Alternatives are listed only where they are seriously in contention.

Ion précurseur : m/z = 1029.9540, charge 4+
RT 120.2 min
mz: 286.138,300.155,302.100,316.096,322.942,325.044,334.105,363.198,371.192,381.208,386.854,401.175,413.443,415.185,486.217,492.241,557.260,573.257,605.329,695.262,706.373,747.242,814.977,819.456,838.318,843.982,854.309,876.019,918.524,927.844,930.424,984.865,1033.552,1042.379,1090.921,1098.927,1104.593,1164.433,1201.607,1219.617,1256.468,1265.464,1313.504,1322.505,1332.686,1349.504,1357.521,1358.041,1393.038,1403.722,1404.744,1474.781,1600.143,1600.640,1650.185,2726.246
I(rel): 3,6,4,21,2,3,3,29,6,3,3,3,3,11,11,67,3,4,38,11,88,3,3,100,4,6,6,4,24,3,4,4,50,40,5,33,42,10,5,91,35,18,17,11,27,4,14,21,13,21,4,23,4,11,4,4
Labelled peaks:
363.198,y3
492.241,y4
605.329,y5
706.373,y6
819.456,y7
918.524,y8
1033.552,y9
1104.593,y10
1219.617,y11
1332.686,y12
1403.722,y13
1474.781,y14
573.257,b5
854.309,b13++
927.844,b14++
984.865,b15++
1042.379,b16++
695.262,b16+++
1098.927,b17++
1164.433,b18++
814.977,b19+++
1265.464,b20++
843.982,b20+++
1357.521,b22++
1393.038,b23++
1600.143,b27++
1201.607,y11-H2O
930.424,b8-H2O
1256.468,b20-H2O++
1313.504,b21-NH3++
286.138,internal-ADV
300.155,internal-ALD
302.100,internal-DAD
316.096,internal-MDS-H2O
334.105,internal-MDS
371.192,internal-AALD
415.185,internal-LDAD
1600.640,b27++ isotope
Possible peptides: {"DDTQIHTHM(ox)C(cam)YC(cam)EFNDIMDSIAALDADVITIETSR": "98%"}
Calculated monoisotopic mass: 4115.7857 Da
Mass error: +0.3 ppm
Intensity explained: 90%
Bonds covered: 21 of 34
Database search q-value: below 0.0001
From protein: 5-methyltetrahydropteroyltriglutamate--homocysteine methyltransferase (metE, Q8X8L5)
Location: 634-668
Organism: Escherichia coli

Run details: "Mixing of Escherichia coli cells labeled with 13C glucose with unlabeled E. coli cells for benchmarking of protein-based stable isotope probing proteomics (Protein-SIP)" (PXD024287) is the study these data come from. Organism: Escherichia coli. Sample details: strain: K-12; material: cell pellet; medium: M9 minimal medium with glucose. Enzymatic digestion was performed using trypsin. The instrument was Q Exactive Plus, and the fragmentation method was HCD.